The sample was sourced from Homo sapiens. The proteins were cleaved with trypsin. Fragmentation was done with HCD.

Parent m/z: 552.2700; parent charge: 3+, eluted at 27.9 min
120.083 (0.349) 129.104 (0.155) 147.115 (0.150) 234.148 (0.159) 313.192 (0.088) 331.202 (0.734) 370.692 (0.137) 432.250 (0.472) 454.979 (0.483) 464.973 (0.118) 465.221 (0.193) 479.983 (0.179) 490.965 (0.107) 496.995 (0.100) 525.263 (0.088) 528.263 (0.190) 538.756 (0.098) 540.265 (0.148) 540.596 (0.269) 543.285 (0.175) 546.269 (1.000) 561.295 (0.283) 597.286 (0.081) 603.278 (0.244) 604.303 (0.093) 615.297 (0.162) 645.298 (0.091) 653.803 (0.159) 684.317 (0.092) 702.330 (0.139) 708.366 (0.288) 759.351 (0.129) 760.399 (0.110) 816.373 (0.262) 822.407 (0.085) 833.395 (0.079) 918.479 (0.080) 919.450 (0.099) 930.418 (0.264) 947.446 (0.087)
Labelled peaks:
- 147.115: y1 +K
- 234.148: y2 +S
- 331.202: y3 +P
- 432.250: y4 +T
- 561.295: y5 +E
- 708.366: y6 +F
- 822.407: y7 +N
- 833.395: b8
- 947.446: b9 +N
- 129.104: y1-H2O
- 313.192: y3-H2O
- 543.285: y5-H2O
- 528.263: b4-NH3
- 615.297: b5-NH3
- 702.330: b6-NH3
- 759.351: b7-NH3
- 816.373: b8-NH3
- 930.418: b9-NH3
- 465.221: b9-H2O++
- 538.756: b10-H2O++
- 603.278: b11-H2O++
- 653.803: b12-H2O++
- 919.450: a9
- 546.269: parent-H2O+++
- 120.083: F immonium
Possible sequences:
  QPRYSSGGNFETPSK: very high
Formula: C71H107N21O25
Monoisotopic mass: 1653.7747 Da
Precursor mass error: +8.1 ppm
Protein: Occludin (OCLN, Q16625)
Neutral mass: 1653.788 Da